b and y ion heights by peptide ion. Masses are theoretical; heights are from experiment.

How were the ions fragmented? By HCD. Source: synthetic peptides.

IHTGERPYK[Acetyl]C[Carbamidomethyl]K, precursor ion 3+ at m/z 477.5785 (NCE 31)
147.113 | 4 (y1)
251.150 | 31 (b2)
307.143 | 10 (y2)
352.198 | 2 (b3)
369.186 | 2 (y5^2)
447.237 | 3 (y6^2)
477.249 | 5 (y3)
540.269 | 20 (y8^2)
590.793 | 100 (y9^2)
640.312 | 1 (y4)
642.811 | 1 (b10^2)
659.322 | 14 (y10^2)
737.365 | 7 (y5)
1079.530 | 2 (y8)
1180.578 | 2 (y9)

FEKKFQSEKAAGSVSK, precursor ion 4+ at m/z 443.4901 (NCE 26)
147.113 | 14 (y1)
210.626 | 2 (y4^2)
234.145 | 15 (y2)
274.656 | 5 (y6^2)
277.118 | 19 (b2)
310.174 | 6 (y7^2)
333.213 | 6 (y3)
340.692 | 3 (b5^2)
374.222 | 3 (y8^2)
384.873 | 2 (b9^3)
408.552 | 21 (b10^3)
413.551 | 4 (y12^3)
420.245 | 9 (y4)
432.231 | 30 (b11^3)
448.237 | 1 (b7^2)
451.238 | 5 (b12^3)
456.249 | 7 (y13^3)
477.267 | 48 (y5)
480.249 | 4 (b13^3)
482.259 | 18 (y10^2)
498.947 | 100 (y14^3)
512.759 | 3 (b8^2)
513.272 | 6 (b14^3)
541.962 | 39 (y15^3)
546.288 | 5 (y11^2)
548.304 | 37 (y6)
576.806 | 21 (b9^2)
612.325 | 11 (b10^2)
619.341 | 12 (y7)
619.822 | 9 (y12^2)
647.843 | 2 (b11^2)
676.354 | 2 (b12^2)
680.377 | 1 (b5)
683.870 | 11 (y13^2)
719.870 | 12 (b13^2)
769.404 | 5 (b14^2)
808.435 | 1 (b6)
1024.510 | 2 (b8)

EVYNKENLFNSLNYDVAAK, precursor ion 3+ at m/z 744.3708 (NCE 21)
147.113 | 7 (y1)
218.150 | 10 (y2)
229.118 | 32 (b2)
289.187 | 15 (y3)
333.676 | 1 (y6^2)
388.255 | 8 (y4)
390.698 | 3 (y7^2)
392.182 | 4 (b3)
439.206 | 3 (b7^2)
447.240 | 7 (y8^2)
490.756 | 6 (y9^2)
495.748 | 16 (b8^2)
503.282 | 13 (y5)
506.225 | 3 (b4)
547.777 | 23 (y10^2)
569.282 | 13 (b9^2)
621.312 | 20 (y11^2)
626.304 | 14 (b10^2)
634.320 | 2 (b5)
666.346 | 31 (y6)
669.820 | 28 (b11^2)
677.854 | 4 (y12^2)
726.362 | 7 (b12^2)
763.362 | 8 (b6)
780.389 | 100 (y7)
783.383 | 6 (b13^2)
863.444 | 5 (y15^2)
864.915 | 2 (b14^2)
877.405 | 9 (b7)
893.473 | 33 (y8)
920.465 | 11 (y16^2)
922.429 | 2 (b15^2)
971.963 | 1 (b16^2)
980.505 | 38 (y9)
990.489 | 25 (b8)
1001.997 | 45 (y17^2)
1007.481 | 2 (b17^2)
1094.548 | 49 (y10)
1137.557 | 9 (b9)
1241.616 | 8 (y11)
1251.600 | 2 (b10)
1338.632 | 2 (b11)

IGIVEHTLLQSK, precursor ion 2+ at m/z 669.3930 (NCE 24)
147.113 | 19 (y1)
171.113 | 10 (b2)
234.145 | 60 (y2)
284.197 | 56 (b3)
362.203 | 36 (y3)
383.265 | 27 (b4)
413.743 | 7 (y7^2)
475.287 | 30 (y4)
478.264 | 11 (y8^2)
512.308 | 25 (b5)
527.798 | 91 (y9^2)
552.824 | 6 (b10^2)
584.340 | 61 (y10^2)
588.372 | 23 (y5)
596.340 | 6 (b11^2)
612.851 | 100 (y11^2)
649.367 | 37 (b6)
689.419 | 51 (y6)
750.414 | 21 (b7)
826.478 | 90 (y7)
863.499 | 20 (b8)
955.521 | 89 (y8)
976.583 | 33 (b9)
1054.589 | 41 (y9)
1104.641 | 42 (b10)
1167.673 | 3 (y10)
1191.673 | 11 (b11)
1224.695 | 5 (y11)

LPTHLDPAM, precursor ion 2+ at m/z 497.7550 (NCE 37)
150.058 | 83 (y1)
211.144 | 6 (b2)
221.095 | 10 (y2)
318.148 | 19 (y3)
339.184 | 32 (b6^2)
387.711 | 2 (b7^2)
433.175 | 6 (y4)
449.251 | 31 (b4)
546.259 | 20 (y5)
562.335 | 13 (b5)
677.362 | 100 (b6)
683.318 | 1 (y6)
774.414 | 4 (b7)
784.366 | 1 (y7)
845.452 | 8 (b8)
881.419 | 3 (y8)

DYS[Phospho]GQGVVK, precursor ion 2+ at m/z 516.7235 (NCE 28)
147.113 | 38 (y1)
246.181 | 33 (y2)
279.098 | 40 (b2)
345.250 | 4 (y3)
402.271 | 27 (y4)
446.096 | 8 (b3)
530.330 | 6 (y5)
587.351 | 44 (y6)
754.349 | 100 (y7)